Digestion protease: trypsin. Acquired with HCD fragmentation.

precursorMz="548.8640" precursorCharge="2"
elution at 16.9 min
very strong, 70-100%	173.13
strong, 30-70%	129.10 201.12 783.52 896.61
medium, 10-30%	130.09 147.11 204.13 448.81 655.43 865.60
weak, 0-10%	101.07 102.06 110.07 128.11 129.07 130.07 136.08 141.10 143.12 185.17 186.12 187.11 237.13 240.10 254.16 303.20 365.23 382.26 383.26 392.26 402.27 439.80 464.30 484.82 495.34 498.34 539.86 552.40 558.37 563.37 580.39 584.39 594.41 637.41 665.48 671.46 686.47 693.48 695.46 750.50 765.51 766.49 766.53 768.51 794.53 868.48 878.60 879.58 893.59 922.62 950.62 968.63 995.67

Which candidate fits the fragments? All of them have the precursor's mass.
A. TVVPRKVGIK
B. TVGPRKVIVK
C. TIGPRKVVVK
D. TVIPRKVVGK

D. b and y ions with a match: 7 for A, 7 for B, 4 for C and 16 for D.

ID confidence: near certain, 99%
Assignments: [(173.13, "a(2)"), (783.52, "y(7)"), (201.12, "b(2)"), (129.10, "y(1)-H2O"), (896.61, "y(8)"), (204.13, "y(2)"), (147.11, "y(1)"), (865.60, "a(8)"), (448.81, "y(8)²⁺"), (130.09, "y(1)-NH3"), (392.26, "y(7)²⁺"), (893.59, "b(8)"), (186.12, "y(2)-H2O"), (580.39, "internal-PRKVV"), (794.53, "b(7)"), (303.20, "y(3)"), (695.46, "b(6)"), (950.62, "b(9)"), (766.53, "a(7)"), (637.41, "internal-PRKVVG"), (766.49, "y(7)-NH3"), (254.16, "internal-PR"), (187.11, "y(2)-NH3"), (879.58, "y(8)-NH3"), (539.86, "prec-H2O²⁺"), (402.27, "y(4)"), (922.62, "a(9)"), (382.26, "internal-PRK"), (495.34, "internal-IPRK"), (686.47, "y(6)"), (498.34, "y(9)²⁺"), (995.67, "y(9)")]